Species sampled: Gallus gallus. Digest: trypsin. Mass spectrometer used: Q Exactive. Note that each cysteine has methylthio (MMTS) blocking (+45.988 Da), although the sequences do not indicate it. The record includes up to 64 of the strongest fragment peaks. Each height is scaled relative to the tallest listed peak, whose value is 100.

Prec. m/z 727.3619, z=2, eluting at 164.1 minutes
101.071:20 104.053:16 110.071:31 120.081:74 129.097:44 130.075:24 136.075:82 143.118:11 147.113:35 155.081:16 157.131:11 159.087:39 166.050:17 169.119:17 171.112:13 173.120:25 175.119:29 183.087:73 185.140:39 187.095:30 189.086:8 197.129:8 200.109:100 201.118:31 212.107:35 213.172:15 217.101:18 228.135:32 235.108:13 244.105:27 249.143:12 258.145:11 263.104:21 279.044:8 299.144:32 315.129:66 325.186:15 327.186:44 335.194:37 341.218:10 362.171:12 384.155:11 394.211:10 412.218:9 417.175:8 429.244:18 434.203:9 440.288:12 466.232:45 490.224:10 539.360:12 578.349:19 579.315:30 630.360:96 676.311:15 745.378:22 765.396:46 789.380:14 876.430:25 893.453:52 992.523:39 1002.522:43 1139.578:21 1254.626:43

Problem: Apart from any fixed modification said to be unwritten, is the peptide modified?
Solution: The answer is no.

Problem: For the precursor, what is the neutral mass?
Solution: Taking the proton mass 1.00728 off the m/z and then multiplying by 2 gives 1452.709 Da.

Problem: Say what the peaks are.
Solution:
- 101.07: immonium Q
- 104.05: immonium M
- 120.08: immonium F
- 147.11: y1
- 315.13: b3
- 335.19: y3
- 362.17: DFV internal
- 466.23: y4
- 579.32: y5
- 765.40: y6
- 876.43: y7-NH3
- 893.45: y7
- 992.52: y8
- 1139.58: y9
- 1254.63: y10

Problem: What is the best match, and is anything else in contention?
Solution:
1. AQDFVQWLMSTK [99%]